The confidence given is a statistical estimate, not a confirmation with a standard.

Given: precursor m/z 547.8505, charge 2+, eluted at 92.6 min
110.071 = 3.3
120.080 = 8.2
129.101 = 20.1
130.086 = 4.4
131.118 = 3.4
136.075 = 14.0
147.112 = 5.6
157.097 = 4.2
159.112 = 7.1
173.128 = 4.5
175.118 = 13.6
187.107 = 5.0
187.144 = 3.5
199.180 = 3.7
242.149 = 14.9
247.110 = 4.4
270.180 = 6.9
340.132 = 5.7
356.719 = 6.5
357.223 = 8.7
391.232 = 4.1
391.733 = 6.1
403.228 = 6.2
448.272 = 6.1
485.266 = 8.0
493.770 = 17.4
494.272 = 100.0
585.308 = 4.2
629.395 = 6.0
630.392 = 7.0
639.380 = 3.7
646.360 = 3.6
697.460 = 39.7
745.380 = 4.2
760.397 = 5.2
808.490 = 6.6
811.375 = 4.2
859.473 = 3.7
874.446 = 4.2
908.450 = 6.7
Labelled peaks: 147.112 -> y1 | 697.460 -> y6 | 157.097 -> b2 | 270.180 -> b3 | 130.086 -> y1-NH3 | 808.490 -> y7-NH3 | 129.101 -> a2
Potential peptides:
1. GVLQPLLVQK [probable]
Elemental formula: C51H91N13O13 | Precursor mass error: +0.5 ppm | Backbone bonds with an ion: 4 of 9 | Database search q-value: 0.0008 | Residues the ladder does not order: G1-V2, P5-Q9

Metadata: Sample conditions: material: cell lysate; treatment: vehicle (DMSO); time: 4 h. Digestion protease: trypsin. MS instrument: Orbitrap Fusion.